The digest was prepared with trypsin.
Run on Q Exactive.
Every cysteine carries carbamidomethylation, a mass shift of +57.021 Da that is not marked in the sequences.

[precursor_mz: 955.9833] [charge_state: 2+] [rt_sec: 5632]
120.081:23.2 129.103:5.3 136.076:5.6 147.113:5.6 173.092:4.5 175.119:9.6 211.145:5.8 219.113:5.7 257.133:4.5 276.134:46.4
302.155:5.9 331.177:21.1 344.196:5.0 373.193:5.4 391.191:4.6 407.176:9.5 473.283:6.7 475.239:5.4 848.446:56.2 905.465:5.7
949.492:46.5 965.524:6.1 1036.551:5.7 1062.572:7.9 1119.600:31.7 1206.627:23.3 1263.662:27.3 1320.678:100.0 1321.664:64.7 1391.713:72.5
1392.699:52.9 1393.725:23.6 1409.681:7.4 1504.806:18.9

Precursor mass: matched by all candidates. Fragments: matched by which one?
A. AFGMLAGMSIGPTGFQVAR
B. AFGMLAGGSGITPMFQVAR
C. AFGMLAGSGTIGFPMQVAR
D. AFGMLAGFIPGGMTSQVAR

B, AFGMLAGGSGITPMFQVAR. The number of matched b and y ions is 9 for A, 14 for B, 12 for C and 9 for D.

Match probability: 0.99
Fragment assignments: immonium F at 120.081 | y1 at 175.119 | b2 at 219.113 | b3 at 276.134 | internal GML at 302.155 | internal GMLA at 373.193 | b4 at 407.176 | y4 at 473.283 | y7 at 848.446 | y8 at 949.492 | y9 at 1062.572 | y10 at 1119.600 | y11 at 1206.627 | y12 at 1263.662 | y13 at 1320.678 | y14 at 1391.713 | y15 at 1504.806